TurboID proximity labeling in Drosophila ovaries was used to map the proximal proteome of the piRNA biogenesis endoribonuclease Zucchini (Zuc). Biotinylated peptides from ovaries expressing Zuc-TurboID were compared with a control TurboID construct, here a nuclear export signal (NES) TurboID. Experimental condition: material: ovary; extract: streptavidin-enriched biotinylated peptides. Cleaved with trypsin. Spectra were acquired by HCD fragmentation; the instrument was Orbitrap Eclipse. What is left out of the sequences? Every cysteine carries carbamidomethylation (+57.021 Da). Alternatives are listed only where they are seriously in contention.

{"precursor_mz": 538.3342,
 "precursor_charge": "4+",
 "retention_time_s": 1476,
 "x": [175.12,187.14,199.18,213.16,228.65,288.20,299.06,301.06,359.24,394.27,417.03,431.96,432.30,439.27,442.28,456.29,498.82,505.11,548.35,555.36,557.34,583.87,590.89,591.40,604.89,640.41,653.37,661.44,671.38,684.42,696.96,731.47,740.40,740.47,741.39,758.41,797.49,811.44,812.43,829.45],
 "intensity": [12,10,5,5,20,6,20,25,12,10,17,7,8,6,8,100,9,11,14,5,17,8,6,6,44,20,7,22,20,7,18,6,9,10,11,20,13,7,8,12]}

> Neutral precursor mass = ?
2149.308 Da, the result of (m/z minus 1.00728) times 4.

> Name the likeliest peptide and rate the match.
TLRQGKAKLVLIASNTPALR (secure, 99%)

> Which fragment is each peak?
  456.29 y(4)
  604.89 b(11)^2+
  661.44 b(12)^2+
  228.65 y(4)^2+
  758.41 y(7)
  671.38 y(6)
  696.96 b(13)^2+
  557.34 y(5)
  548.35 b(10)^2+
  797.49 b(15)^2+
  175.12 y(1)
  359.24 y(3)
  829.45 y(8)
  741.39 y(7)-NH3
  740.47 b(14)^2+
  187.14 a(2)
  740.40 y(7)-H2O
  498.82 b(9)^2+
  442.28 b(8)^2+
  812.43 y(8)-NH3
  811.44 y(8)-H2O
  653.37 y(6)-H2O
  288.20 y(2)
  439.27 y(4)-NH3
  731.47 b(14)-H2O^2+
  213.16 internal LV

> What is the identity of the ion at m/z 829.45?
The peak at m/z 829.45 is y(8): the last 8 residues (ASNTPALR), charge 1+.

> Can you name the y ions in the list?
y1, y2, y3, y4, y5, y6, y7 and y8.

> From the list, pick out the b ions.
b8, b9, b10, b11, b12, b13, b14 and b15.

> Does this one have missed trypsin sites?
3 found, after R3, K6 and K8.